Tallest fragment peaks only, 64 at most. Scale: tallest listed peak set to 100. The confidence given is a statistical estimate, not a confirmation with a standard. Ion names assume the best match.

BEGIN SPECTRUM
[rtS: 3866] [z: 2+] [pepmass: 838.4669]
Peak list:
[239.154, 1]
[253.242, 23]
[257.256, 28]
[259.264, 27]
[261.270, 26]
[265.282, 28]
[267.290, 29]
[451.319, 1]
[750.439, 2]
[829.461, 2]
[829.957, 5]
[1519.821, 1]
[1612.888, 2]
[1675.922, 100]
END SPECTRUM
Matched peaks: 451.319 is y1, 750.439 is y4, 829.461 is precursor-H2O^2, 829.957 is precursor-NH3^2, 1675.922 is precursor
Suggested sequence: [TMTpro]-FSTSAQNNAK[TMTpro]
Chance of being right: 0.60
Competing matches: another sequence or form (confidence 0.40)

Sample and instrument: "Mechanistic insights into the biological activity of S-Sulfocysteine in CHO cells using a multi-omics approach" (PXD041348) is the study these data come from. Sample: Cricetulus griseus. Recorded for this sample: run type: fraction series; strain: CHO-K1 GS; material: cells; extract: tryptic peptides, high pH reversed-phase fraction; fraction: fraction 3. Peptides were generated by digestion with trypsin. Instrument | timsTOF Pro.